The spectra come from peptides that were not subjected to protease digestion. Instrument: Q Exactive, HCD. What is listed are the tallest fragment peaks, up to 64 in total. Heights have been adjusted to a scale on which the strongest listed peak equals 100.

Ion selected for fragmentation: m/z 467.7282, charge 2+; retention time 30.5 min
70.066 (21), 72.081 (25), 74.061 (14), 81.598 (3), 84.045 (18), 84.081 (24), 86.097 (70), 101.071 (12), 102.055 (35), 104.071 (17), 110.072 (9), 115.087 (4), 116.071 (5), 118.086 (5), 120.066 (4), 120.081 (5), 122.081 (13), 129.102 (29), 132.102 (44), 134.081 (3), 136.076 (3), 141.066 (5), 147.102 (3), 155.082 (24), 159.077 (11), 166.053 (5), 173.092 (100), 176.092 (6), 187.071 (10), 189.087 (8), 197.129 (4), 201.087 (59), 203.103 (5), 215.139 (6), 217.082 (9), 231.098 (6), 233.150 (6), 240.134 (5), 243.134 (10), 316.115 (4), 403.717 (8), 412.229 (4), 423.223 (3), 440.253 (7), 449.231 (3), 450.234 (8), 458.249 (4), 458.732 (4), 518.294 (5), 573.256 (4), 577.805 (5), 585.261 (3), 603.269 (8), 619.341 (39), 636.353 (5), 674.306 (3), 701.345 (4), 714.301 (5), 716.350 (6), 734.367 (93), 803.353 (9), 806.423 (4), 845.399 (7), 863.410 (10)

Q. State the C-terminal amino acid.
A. Leucine or isoleucine, written L/I.

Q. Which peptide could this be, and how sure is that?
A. AEDTRTEL
Conf.: high, 99%

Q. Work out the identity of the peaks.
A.
- 74.061: T immonium
- 84.045: E-H2O immonium
- 86.097: L/I immonium
- 102.055: E immonium
- 132.102: y1
- 173.092: a2
- 189.087: internal-DT-CO
- 201.087: b2
- 203.103: internal-TE-CO
- 217.082: internal-DT
- 231.098: internal-TE
- 243.134: y2-H2O
- 316.115: b3
- 518.294: y4
- 619.341: y5
- 674.306: b6
- 734.367: y6
- 803.353: b7
- 845.399: y7-H2O
- 863.410: y7

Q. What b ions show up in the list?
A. b2, b3, b6 and b7.